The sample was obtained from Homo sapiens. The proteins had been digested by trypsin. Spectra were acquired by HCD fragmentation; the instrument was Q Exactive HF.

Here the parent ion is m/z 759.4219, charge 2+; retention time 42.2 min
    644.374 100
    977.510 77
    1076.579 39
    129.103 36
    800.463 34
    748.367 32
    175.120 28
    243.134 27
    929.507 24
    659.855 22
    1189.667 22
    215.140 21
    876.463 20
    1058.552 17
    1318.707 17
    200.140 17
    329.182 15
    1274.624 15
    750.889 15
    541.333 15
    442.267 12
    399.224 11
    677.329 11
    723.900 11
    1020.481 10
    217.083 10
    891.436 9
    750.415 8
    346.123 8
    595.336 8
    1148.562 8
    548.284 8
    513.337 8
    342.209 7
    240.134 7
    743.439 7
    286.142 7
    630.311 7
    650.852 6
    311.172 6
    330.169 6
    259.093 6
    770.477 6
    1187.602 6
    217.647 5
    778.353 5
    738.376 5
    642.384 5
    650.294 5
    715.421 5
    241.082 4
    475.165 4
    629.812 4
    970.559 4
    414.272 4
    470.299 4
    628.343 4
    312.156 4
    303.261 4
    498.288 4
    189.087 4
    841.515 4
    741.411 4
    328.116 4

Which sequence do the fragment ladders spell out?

A precursor at m/z 759.4219 with charge 2+ means a neutral mass of 1516.829 Da.

Stepping through the y ions from the C-terminus, beginning from water plus a proton (19.018):
y1 175.120: +156.102 = R
y ion 548.284: +373.164 = a stretch that the mass alone does not identify
y ion 677.329: +129.045 = E
y ion 748.367: +71.038 = A
y ion 876.463: +128.096 = K
y ion 977.510: +101.047 = T
y ion 1076.579: +99.069 = V
y ion 1189.667: +113.088 = L/I
y ion 1318.707: +129.040 = E
MH+ exceeds the last y ion by 199.13, corresponding to a gap, perhaps A + K

We read the b series from the N-terminus, starting from a proton (1.007):
b2 200.140: +199.133 = a gap, perhaps A + K
b3 329.182: +129.042 = E
b4 442.267: +113.085 = L/I
b5 541.333: +99.066 = V
b6 642.384: +101.051 = T
b7 770.477: +128.093 = K
b8 841.515: +71.038 = A
b9 970.559: +129.044 = E

Reading, N- to C-terminus: <gap 199.133>ELVTKAE<gap 373.164>R (unresolved stretches are given as masses). L = Leu or Ile.

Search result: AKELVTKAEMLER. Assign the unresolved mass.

199.133 Da is AK, whose residues add up to 199.132.
373.164 Da is MLE, whose residues add up to 373.167.
Whole peptide: calculated 1516.828 Da, measured 1516.829.

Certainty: confident
Annotation:
* 175.120 = y1
* 548.284 = y4
* 677.329 = y5
* 748.367 = y6
* 876.463 = y7
* 977.510 = y8
* 1076.579 = y9
* 1189.667 = y10
* 595.336 = y10²⁺
* 1318.707 = y11
* 659.855 = y11²⁺
* 723.900 = y12²⁺
* 200.140 = b2
* 329.182 = b3
* 442.267 = b4
* 541.333 = b5
* 642.384 = b6
* 770.477 = b7
* 841.515 = b8
* 970.559 = b9
* 650.852 = y11-H2O²⁺
* 311.172 = b3-H2O
* 312.156 = b3-NH3
* 414.272 = a4
* 513.337 = a5
* 750.415 = p-H2O²⁺
* 470.299 = int KELV
Probably co-isolated: LESEEEGVPSTAIR [z=2] - b2 243.134, b3 330.169, y6 644.374, y7 743.439, y8 800.463, y9 929.507, y10 1058.552, y12 1274.624